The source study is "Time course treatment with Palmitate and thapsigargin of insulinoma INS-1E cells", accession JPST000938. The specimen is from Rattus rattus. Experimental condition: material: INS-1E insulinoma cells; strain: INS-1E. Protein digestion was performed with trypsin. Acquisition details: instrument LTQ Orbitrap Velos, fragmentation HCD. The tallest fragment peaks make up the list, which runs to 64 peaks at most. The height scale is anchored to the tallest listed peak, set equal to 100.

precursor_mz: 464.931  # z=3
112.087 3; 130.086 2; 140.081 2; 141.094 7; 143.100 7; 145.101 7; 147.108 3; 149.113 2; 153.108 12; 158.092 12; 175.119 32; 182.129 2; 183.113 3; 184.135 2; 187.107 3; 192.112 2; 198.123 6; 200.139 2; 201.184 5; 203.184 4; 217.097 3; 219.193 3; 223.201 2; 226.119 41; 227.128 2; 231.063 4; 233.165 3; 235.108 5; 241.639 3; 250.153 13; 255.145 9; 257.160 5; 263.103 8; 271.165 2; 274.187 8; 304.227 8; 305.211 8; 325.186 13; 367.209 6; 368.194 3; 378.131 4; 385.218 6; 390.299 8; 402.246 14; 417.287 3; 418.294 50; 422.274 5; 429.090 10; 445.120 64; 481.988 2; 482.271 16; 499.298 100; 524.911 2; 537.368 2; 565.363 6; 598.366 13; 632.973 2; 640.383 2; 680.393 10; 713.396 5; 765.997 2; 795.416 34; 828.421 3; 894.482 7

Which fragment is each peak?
[(175.119, "y1 +R"), (274.187, "y2 +V"), (402.246, "y3 +Q"), (499.298, "y4 +P"), (250.153, "y4 2+"), (598.366, "y5 +V"), (713.396, "y6 +D"), (828.421, "y7 +D"), (418.294, "b1 +[iTRAQ8plex]-L"), (565.363, "b2 +F"), (680.393, "b3 +D"), (795.416, "b4 +D"), (894.482, "b5 +V"), (158.092, "y1-NH3"), (257.160, "y2-NH3"), (385.218, "y3-NH3"), (482.271, "y4-NH3"), (241.639, "y4-NH3 2+"), (390.299, "a1"), (537.368, "a2"), (198.123, "int(PQ-CO)"), (226.119, "int(PQ)"), (231.063, "int(DD)"), (235.108, "int(FD-CO)"), (263.103, "int(FD)"), (325.186, "int(VPQ)"), (378.131, "int(FDD)"), (112.087, "immonium R-NH3"), (305.211, "whole tag")]

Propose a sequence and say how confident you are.
[iTRAQ8plex]-LFDDVPQVR 99%

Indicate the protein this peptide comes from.
Dynein, axonemal, assembly factor 5 (Dnaaf5, A0ABK0LDA6, Rattus norvegicus), residues 250 to 258.

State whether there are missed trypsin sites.
None were missed.

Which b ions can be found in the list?
b1, b2, b3, b4 and b5.